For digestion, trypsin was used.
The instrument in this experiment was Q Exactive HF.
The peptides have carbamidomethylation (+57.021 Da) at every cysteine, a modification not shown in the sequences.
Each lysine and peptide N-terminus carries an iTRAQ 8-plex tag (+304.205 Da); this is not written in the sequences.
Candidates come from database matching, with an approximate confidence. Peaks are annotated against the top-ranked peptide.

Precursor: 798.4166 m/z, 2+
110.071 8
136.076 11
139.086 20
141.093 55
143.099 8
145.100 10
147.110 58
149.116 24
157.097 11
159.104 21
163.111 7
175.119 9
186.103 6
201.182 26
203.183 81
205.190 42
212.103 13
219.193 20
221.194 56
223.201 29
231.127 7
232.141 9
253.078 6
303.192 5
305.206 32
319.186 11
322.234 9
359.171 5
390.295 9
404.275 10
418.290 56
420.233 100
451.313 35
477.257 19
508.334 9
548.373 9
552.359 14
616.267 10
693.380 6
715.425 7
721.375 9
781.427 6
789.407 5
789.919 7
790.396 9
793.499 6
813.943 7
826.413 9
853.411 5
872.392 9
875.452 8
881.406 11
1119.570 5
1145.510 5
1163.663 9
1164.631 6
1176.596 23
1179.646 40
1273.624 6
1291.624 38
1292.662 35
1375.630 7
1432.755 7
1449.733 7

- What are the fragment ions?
  136.076 [imm Y], 420.233 [b1], 451.313 [y1], 477.257 [b2], 552.359 [y2], 693.380 [a4], 715.425 [y3], 721.375 [b4], 789.407 [precursor-H2O^2], 853.411 [a5], 875.452 [y4], 881.406 [b5], 1119.570 [y6], 1145.510 [b7], 1176.596 [y7]

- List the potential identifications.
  {"DGPFCYTK": 0.99}

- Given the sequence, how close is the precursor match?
  Compared with the calculated m/z (798.4210), the error amounts to -5.5 ppm.

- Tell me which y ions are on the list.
  y1, y2, y3, y4, y6 and y7.